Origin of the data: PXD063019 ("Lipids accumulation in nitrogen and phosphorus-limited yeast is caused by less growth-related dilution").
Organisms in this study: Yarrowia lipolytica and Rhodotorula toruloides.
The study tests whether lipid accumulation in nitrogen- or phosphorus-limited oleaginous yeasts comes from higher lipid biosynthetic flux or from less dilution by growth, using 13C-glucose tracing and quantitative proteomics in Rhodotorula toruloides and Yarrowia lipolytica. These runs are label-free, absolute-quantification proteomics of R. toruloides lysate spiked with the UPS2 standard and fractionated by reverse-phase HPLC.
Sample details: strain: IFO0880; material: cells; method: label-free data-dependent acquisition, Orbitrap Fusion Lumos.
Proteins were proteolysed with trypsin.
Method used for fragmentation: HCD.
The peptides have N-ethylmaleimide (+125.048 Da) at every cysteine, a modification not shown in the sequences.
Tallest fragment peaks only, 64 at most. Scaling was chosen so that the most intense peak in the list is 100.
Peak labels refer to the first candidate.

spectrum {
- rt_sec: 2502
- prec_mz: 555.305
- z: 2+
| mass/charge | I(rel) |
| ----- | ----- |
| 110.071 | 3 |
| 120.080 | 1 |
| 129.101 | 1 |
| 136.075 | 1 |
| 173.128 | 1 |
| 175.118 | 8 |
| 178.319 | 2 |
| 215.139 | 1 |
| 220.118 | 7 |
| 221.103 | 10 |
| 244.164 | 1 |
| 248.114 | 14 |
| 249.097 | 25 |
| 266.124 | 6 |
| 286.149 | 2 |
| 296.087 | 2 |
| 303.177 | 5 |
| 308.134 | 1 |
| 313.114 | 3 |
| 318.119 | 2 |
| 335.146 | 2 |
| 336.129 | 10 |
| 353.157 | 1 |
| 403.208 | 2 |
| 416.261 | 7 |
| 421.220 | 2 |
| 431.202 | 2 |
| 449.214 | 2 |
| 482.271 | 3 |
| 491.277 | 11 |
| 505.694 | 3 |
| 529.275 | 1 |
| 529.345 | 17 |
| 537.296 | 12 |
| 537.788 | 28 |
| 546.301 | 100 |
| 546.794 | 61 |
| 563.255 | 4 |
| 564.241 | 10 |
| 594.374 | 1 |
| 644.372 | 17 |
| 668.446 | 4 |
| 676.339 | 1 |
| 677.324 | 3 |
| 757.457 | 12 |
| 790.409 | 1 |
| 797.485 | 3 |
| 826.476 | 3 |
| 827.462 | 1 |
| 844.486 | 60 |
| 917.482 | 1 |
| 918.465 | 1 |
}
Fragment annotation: immonium H at 110.071; y1 at 175.118; b2-18 at 248.114; b2-17 at 249.097; b2 at 266.124; y2-17 at 286.149; y2 at 303.177; b3-18 at 335.146; b3-17 at 336.129; b3 at 353.157; y3 at 416.261; b4-17 at 449.214; y8-18^2+ at 482.271; y8^2+ at 491.277; y4 at 529.345; prec-18^2+ at 546.301; prec-17^2+ at 546.794; b5-18 at 563.255; b5-17 at 564.241; y5 at 644.372; b6-18 at 676.339; b6-17 at 677.324; y6 at 757.457; b7-17 at 790.409; y7-18 at 826.476; y7-17 at 827.462; y7 at 844.486; b8-18 at 917.482; b8-17 at 918.465
ID: QHSLDLLQR (confidence 99%)
Modifications: none
Calculated mass: 1108.5989 Da
Share of listed intensity explained: 81%
Backbone bonds with an ion: 8 of 8
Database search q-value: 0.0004
Neutral mass: 1108.595 Da
Order not fixed by the main ion series: none